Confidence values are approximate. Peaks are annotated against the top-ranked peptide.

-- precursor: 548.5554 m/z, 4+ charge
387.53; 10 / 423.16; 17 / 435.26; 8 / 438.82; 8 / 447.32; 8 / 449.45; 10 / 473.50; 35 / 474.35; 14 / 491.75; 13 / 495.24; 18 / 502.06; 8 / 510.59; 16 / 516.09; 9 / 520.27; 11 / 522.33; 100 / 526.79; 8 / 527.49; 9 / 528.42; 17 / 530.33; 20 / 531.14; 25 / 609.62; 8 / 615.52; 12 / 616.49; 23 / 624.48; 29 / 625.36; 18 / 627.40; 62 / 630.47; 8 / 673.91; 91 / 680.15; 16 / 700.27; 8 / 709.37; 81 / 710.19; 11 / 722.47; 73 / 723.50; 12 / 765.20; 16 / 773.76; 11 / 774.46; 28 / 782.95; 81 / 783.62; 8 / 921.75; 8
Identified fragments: y14³⁺ 522.33; y12²⁺ 673.91; y14²⁺ 782.95; y13²⁺ 709.37; b5 627.40; y13³⁺ 473.50; b6 774.46; y11²⁺ 616.49; y9²⁺ 495.24; b4 528.42; y13-H2O²⁺ 700.27; y8²⁺ 438.82
Sequences that fit:
- K[Label:13C(6)15N(2)]IDYVFADELLSHVSPTIK[Label:13C(6)15N(2)]	near certain
Modified residues: a heavy SILAC label on K1 and a heavy SILAC label on K19
Matched intensity: 57%
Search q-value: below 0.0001
Protein match: Formimidoylglutamase (hutG, A6QJH5)
Location: 206-224
Organism: Staphylococcus aureus
Neutral mass: 2190.192 Da
Order not fixed by the main ion series: K1-Y4, E9-L10, S12-K19

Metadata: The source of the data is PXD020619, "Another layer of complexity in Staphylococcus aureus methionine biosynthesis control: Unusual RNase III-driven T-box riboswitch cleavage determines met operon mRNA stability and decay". Taxon: Staphylococcus aureus subsp. aureus str. Newman. Proteins were digested with trypsin. Peptides were fragmented with CID. Low-resolution MS/MS; allow 0.5 m/z on fragment masses.